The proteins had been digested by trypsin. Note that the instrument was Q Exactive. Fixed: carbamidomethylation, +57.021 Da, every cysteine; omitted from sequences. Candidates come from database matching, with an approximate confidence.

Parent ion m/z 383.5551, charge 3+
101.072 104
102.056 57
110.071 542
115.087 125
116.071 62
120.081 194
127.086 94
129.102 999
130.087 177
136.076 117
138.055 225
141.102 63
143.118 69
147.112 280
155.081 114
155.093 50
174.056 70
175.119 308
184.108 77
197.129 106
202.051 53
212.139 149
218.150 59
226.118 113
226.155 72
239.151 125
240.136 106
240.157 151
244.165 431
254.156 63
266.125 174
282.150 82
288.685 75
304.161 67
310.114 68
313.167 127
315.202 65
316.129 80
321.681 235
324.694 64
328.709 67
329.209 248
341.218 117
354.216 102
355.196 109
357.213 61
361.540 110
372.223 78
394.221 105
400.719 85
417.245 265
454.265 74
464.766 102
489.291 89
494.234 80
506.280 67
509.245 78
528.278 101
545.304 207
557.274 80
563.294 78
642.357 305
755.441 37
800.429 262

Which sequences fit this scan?
HQKLPQLER [almost certain]

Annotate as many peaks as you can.
101.072 [immonium Q], 102.056 [immonium E], 110.071 [immonium H], 175.119 [y1], 254.156 [b4++], 266.125 [b2], 304.161 [y2], 313.167 [y5-NH3++], 321.681 [y5++], 394.221 [b3], 417.245 [y3], 489.291 [b4-H2O], 528.278 [y4-NH3], 545.304 [y4], 642.357 [y5], 755.441 [y6]

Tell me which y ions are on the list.
y1, y2, y3, y4, y5 and y6.

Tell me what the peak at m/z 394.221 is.
The annotation at m/z 394.221 is b3, which stands for the first 3 residues (HQK), charge 1+.

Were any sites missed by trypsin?
The missed-cleavage count is 1, with no cut after K3.

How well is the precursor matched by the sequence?
The error is -2.4 ppm, given a calculated m/z of 383.5560.